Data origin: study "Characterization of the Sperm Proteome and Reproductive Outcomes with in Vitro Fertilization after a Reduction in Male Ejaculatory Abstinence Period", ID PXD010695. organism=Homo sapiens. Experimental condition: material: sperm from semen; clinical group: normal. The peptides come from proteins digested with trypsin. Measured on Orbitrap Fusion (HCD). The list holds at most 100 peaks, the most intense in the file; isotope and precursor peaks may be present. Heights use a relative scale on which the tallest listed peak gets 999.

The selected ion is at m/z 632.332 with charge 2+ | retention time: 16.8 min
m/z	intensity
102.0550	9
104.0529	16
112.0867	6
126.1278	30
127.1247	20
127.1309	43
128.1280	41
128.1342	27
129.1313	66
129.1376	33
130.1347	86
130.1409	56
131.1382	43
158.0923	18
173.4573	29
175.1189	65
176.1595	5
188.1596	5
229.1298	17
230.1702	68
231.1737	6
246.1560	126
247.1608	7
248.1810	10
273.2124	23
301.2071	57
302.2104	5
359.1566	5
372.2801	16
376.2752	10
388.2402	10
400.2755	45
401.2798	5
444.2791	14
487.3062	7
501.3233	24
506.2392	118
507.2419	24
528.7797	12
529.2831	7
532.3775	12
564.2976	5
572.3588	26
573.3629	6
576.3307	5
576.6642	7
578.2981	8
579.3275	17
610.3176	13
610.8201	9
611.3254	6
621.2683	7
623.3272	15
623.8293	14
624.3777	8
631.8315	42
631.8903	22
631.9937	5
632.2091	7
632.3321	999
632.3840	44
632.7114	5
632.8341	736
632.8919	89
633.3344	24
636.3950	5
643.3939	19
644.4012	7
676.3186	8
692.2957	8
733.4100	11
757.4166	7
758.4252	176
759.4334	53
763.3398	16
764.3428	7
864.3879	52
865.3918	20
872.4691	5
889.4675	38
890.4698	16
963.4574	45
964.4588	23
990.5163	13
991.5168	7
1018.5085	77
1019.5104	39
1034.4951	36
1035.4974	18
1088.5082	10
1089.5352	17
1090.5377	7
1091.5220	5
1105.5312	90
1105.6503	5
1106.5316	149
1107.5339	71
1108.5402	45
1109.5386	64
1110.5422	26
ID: (tmt)-AVTAADMEAR
How sure: 99%
Other contenders: none in contention
Elemental formula: C49[13C]4H91N14[15N]O18S
Calculated mass: 1262.6492 Da
Matched intensity: 78%
Backbone bonds with an ion: 9 of 9
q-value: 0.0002
Protein match: Calpain-5 (CAPN5, O15484)
Species: Homo sapiens
Neutral mass: 1262.649 Da
Order taken from the database: none
Peaks accounted for: prec^2 at 632.3321, prec^2 13C at 632.8341, b6 at 758.4252, y2 at 246.1560, y4 at 506.2392, reporter ion at 130.1347, b8 at 1018.5085, cleaved tag at 230.1702, reporter ion at 129.1313, y1 at 175.1189, b1 at 301.2071, reporter ion at 130.1409, b6 13C at 759.4334, y8 at 864.3879, b2 at 400.2755, y9 at 963.4574, reporter ion at 131.1382, reporter ion at 127.1309, reporter ion at 128.1280, b8 13C at 1019.5104, b7 at 889.4675, reporter ion at 129.1376, reporter ion at 126.1278, reporter ion at 128.1342, b4 at 572.3588, b3 at 501.3233, prec^2 13C2 at 633.3344, y4 13C at 507.2419, a1 at 273.2124, y9 13C at 964.4588, y8 13C at 865.3918, reporter ion at 127.1247, b5 at 643.3939, y1-NH3 at 158.0923, b9 at 1089.5352, y2-NH3 at 229.1298, a2 at 372.2801, b7 13C at 890.4698, y7 at 763.3398, imm. M at 104.0529, prec-H2O^2 at 623.3272, prec-H2O^2 13C at 623.8293, a8 at 990.5163, imm. E at 102.0550, y7 13C at 764.3428, y5 at 621.2683, b9 13C at 1090.5377, b5 13C at 644.4012, y2 13C at 247.1608, a8 13C at 991.5168, imm. R-NH3 at 112.0867, b4 13C at 573.3629, cleaved tag 13C at 231.1737, b1 13C at 302.2104, internal TAAD at 359.1566, b2 13C at 401.2798